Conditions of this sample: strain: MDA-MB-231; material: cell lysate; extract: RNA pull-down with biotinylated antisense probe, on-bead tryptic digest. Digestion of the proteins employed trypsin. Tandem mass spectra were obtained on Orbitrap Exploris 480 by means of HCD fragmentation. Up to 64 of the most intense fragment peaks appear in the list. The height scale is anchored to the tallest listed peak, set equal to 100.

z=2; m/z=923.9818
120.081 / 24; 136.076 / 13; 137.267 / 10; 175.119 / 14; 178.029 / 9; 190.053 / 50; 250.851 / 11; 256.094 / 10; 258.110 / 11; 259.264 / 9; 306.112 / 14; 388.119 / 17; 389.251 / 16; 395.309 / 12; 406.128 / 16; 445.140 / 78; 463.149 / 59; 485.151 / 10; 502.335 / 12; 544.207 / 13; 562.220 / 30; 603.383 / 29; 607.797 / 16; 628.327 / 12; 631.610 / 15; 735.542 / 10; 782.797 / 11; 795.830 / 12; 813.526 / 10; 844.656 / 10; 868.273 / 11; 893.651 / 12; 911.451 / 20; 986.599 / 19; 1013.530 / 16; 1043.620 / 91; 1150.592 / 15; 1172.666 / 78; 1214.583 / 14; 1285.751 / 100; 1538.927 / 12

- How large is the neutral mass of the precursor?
  The neutral mass is 1845.949 Da, from (m/z − 1.00728) × 2.

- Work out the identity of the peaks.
  * 1285.751 = y12
* 1043.620 = y10
* 445.140 = b4-H2O
* 1172.666 = y11
* 463.149 = b4
* 190.053 = b1
* 562.220 = b5
* 603.383 = y5
* 986.599 = y9
* 388.119 = b3-H2O
* 406.128 = b3
* 389.251 = y3
* 175.119 = y1
* 544.207 = b5-H2O
* 502.335 = y4

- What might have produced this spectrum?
  [Acetyl]-M[Oxidation]DTGVIEGGLNVTLTIR
Certainty: 99%

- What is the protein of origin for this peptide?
  Poly(rC)-binding protein 2 (PCBP2, Q15366), residues 1 to 17.